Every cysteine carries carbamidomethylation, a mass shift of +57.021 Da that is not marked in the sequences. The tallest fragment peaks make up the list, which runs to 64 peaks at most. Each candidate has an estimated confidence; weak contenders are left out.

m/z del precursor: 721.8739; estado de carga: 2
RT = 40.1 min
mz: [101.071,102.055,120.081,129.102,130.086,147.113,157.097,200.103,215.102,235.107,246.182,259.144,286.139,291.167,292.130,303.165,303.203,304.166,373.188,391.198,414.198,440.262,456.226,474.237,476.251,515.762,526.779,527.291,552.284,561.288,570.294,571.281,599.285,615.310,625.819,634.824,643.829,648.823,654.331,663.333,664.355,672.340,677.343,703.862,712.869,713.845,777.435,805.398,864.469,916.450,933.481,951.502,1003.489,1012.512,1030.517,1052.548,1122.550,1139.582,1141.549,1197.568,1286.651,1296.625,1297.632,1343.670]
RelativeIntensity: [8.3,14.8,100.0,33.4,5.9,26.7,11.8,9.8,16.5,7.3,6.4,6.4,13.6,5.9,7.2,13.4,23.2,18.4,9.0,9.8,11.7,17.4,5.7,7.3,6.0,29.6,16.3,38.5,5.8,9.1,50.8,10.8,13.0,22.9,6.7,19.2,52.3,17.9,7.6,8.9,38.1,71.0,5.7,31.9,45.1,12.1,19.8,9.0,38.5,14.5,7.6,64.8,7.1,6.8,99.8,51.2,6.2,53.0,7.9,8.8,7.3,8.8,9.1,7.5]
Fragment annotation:
immonium F: 120.08
a2: 129.10
y1-17: 130.09
y1: 147.11
b2: 157.10
internal-FS: 235.11
y2: 246.18
internal-GFS: 292.13
y3: 303.20
b3: 304.17
b4-18: 373.19
b4: 391.20
y4: 440.26
b5-18: 474.24
y9^2+: 476.25
y10^2+: 526.78
y5: 527.29
y11-18^2+: 561.29
y11^2+: 570.29
b12^2+: 599.29
y12-18^2+: 634.82
y12^2+: 643.83
b13^2+: 648.82
y13-18^2+: 663.33
y6: 664.36
y13^2+: 672.34
parent-18^2+: 712.87
y7: 777.44
y8: 864.47
b9: 916.45
y9: 951.50
b10: 1003.49
y10: 1052.55
y11: 1139.58
b12: 1197.57
y12: 1286.65
b13: 1296.63
b13 isotope: 1297.63
y13: 1343.67
Peptide call: VGFSTSSLHSHGVK - very strong
Modifications: none | Theoretical neutral mass: 1441.7314 Da | Precursor error: +1.3 ppm

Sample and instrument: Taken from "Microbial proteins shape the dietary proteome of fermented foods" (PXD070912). Recorded for this sample: material: tempeh; extract: SDS lysate, S-Trap tryptic peptides. Protease for the digest: trypsin. The instrument was Orbitrap Exploris 480, and the fragmentation method was HCD.